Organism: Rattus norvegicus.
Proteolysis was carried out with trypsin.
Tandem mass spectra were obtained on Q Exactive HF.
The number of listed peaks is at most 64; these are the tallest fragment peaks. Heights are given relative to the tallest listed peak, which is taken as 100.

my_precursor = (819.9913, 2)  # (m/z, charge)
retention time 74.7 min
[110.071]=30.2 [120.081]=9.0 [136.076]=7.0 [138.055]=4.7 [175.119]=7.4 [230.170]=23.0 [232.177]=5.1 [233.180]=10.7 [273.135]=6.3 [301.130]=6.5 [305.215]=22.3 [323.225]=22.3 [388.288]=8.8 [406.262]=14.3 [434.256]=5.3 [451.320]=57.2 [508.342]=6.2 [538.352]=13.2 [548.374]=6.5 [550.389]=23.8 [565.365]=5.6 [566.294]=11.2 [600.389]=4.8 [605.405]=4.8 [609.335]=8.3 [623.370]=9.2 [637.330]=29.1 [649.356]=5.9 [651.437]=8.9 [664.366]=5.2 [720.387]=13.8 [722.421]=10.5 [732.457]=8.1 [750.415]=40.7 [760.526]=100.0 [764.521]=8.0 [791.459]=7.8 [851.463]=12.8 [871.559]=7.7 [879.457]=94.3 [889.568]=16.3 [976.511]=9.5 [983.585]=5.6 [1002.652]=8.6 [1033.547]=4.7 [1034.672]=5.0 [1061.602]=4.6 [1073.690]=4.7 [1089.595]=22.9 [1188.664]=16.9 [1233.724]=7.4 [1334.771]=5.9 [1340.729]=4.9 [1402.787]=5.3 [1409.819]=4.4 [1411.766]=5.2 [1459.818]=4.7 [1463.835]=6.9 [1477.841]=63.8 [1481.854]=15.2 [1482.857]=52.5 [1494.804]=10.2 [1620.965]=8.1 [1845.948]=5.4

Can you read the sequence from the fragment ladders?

Taking the precursor at m/z 819.9913 with its charge of 2+, we get a neutral mass of 1637.968 Da.

We read the y series from the C-terminus, starting from water plus a proton (19.018):
y1 451.320: +432.302 = K(+304.21)
y2 550.389: +99.069 = V
y4 760.526: +210.137 = maybe L/I + P; order not shown
y5 889.568: +129.042 = E
y6 1002.652: +113.084 = L/I
y7 1073.690: +71.038 = A
y8 1233.724: +160.034 = C(+57.02)
How far from the last y ion to MH+? 405.25 = T with the terminal +304.21

b series, N-terminal residue first, counted from a proton (1.007):
b1 406.262: +405.255 = T with the terminal +304.21
b2 566.294: +160.032 = C(+57.02)
b3 637.330: +71.036 = A
b4 750.415: +113.085 = L/I
b5 879.457: +129.042 = E
b6 976.511: +97.054 = P
b7 1089.595: +113.084 = L/I
b8 1188.664: +99.069 = V
Delta mass, final b ion to full peptide (MH+ minus water): 432.30 = K(+304.21)

Assigned peptide [TMTpro]-TC[Carbamidomethyl]ALEPIVK[TMTpro], theoretical mass 1637.967 Da. The ladders do not distinguish L from I.

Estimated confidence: secure
Explained peaks:
ion	m/z
y_4	760.526
b_5	879.457
y_1	451.320
b_4	750.415
b_3	637.330
y_2	550.389
b_7	1089.595
whole tag	305.215
b_8	1188.664
y_5	889.568
b_1	406.262
a_5	851.463
b_2	566.294
a_4	722.421
b_6	976.511
y_6	1002.652
a_3	609.335
y_5-H2O	871.559
y_8	1233.724
y_7	1073.690
a_7	1061.602